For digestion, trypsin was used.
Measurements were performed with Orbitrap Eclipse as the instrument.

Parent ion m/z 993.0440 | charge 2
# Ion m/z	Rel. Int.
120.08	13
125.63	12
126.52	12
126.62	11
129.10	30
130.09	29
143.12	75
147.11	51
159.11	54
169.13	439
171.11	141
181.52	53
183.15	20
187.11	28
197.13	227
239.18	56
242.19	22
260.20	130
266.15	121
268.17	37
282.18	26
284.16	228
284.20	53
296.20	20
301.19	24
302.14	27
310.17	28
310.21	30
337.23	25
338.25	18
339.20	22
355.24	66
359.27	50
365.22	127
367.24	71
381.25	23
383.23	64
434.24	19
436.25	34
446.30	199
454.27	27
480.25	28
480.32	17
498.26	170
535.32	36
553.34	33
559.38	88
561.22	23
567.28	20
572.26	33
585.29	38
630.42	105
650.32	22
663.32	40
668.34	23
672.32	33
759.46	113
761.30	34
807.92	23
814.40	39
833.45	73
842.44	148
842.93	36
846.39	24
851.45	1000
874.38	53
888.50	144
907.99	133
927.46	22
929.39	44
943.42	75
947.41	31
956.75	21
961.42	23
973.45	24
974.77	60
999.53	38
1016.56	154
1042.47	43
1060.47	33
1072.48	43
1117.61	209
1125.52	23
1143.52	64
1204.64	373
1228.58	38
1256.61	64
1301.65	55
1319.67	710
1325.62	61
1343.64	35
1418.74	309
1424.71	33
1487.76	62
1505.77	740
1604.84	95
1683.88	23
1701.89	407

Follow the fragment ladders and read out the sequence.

The precursor ion at m/z 993.0440 carries charge 2+, so its neutral mass is 1984.073 Da.

The y ladder begins at 19.018 (water plus a proton) and is read from the C-terminus:
y1 147.11: +128.09 = K
y2 260.20: +113.09 = L/I
y3 359.27: +99.07 = V
y4 446.30: +87.03 = S
y5 559.38: +113.08 = L/I
y6 630.42: +71.04 = A
y7 759.46: +129.04 = E
y8 888.50: +129.04 = E
y9 1016.56: +128.06 = Q
y10 1117.61: +101.05 = T
y11 1204.64: +87.03 = S
y12 1319.67: +115.03 = D
y13 1418.74: +99.07 = V
y14 1505.77: +87.03 = S
y15 1604.84: +99.07 = V
y16 1701.89: +97.05 = P
Delta mass, final y ion to intact peptide (MH+): 283.19 = residues left unassigned

Here is the b series, read from the N-terminus and starting from a proton (1.007):
b2 171.11: +170.10 = a gap consistent with A + V, or G + L/I
b3 284.20: +113.09 = L/I
b4 381.25: +97.05 = P
b5 480.32: +99.07 = V

Together the steps give (170.10 Da)LPVSVDSTQEEALSVLK, with each open stretch written as its mass. L = Leu or Ile.

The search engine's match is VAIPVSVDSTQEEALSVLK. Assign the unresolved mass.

Gap 170.10 -> VA (170.106)
The whole peptide comes to 1984.073 Da, against 1984.073 measured.

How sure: 99%
Assigned peaks: 851.45 y16^2; 1505.77 y14; 1319.67 y12; 169.13 PV-CO internal; 1701.89 y16; 1204.64 y11; 1418.74 y13; 284.16 PVS internal; 197.13 PV internal; 1117.61 y10; 446.30 y4; 498.26 PVSVD internal; 1016.56 y9; 842.44 y16-H2O^2; 888.50 y8; 171.11 b2; 907.99 y17^2; 260.20 y2; 266.15 PVS-H2O internal; 759.46 y7; 630.42 y6; 1604.84 y15; 559.38 y5; 143.12 a2; 383.23 PVSV internal; 1487.76 y14-H2O; 1301.65 y12-H2O; 159.11 VS-CO internal; 284.20 b3; 147.11 y1; 359.27 y3; 585.29 PVSVDS internal; 999.53 y9-NH3; 842.93 y16-NH3^2; 129.10 y1-H2O; 310.21 IPV internal; 130.09 y1-NH3; 187.11 VS internal; 302.14 SVD internal; 282.18 AIP internal; 1683.88 y16-H2O; 381.25 b4; 242.19 y2-H2O; 480.32 b5